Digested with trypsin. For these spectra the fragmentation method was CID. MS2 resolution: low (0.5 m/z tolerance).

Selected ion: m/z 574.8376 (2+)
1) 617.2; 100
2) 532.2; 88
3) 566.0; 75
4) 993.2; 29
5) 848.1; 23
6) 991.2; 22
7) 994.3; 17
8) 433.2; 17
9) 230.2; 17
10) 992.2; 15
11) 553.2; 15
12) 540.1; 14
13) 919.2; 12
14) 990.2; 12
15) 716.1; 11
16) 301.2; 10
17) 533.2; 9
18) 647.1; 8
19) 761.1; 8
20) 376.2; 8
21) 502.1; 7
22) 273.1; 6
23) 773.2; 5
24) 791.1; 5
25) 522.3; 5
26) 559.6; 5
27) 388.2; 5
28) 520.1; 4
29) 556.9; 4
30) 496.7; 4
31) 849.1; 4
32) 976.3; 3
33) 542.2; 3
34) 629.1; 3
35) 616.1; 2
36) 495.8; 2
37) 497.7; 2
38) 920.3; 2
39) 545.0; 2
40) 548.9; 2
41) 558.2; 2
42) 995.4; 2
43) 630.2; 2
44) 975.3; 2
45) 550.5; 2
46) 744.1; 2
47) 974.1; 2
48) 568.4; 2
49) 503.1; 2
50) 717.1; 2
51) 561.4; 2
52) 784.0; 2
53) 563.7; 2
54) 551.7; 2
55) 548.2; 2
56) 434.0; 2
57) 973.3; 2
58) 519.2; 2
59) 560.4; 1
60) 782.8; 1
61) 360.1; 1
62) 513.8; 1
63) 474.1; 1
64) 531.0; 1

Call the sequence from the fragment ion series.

With m/z 574.8376 and charge 2+, the precursor has a neutral mass of 1147.661 Da.

Starting from water plus a proton (19.018), the y series reads from the C-terminus:
y1 376.2: +357.2 = K(+229.16)
y2 433.2: +57.0 = G
y3 532.2: +99.0 = V
y4 647.1: +114.9 = D
y5 761.1: +114.0 = N
y6 848.1: +87.0 = S
Remainder from the last y ion to MH+: 300.6 = A with the terminal +229.16

b series | from N-terminus | start H+ (1.007):
b1 301.2: +300.2 = A with the terminal +229.16
b2 388.2: +87.0 = S
b3 502.1: +113.9 = N
b4 617.2: +115.1 = D
b5 716.1: +98.9 = V
b6 773.2: +57.1 = G
What remains between the final b ion and the whole peptide (MH+, less water)? 357.5 = K(+229.16)

The peptide comes out as (+229.16)-ASNDVGK(+229.16), calculated mass 1147.660 Da.

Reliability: 0.99
Annotation: b(4) at 617.2 | y(3) at 532.2 | precursor-H2O++ at 566.0 | y(6) at 848.1 | y(2) at 433.2 | b(5) at 716.1 | b(1) at 301.2 | y(3) 13C at 533.2 | y(4) at 647.1 | y(5) at 761.1 | y(1) at 376.2 | b(3) at 502.1 | a(1) at 273.1 | b(6) at 773.2 | b(2) at 388.2 | y(6) 13C at 849.1 | y(4)-H2O at 629.1 | b(3) 13C at 503.1 | b(5) 13C at 717.1 | y(2) 13C at 434.0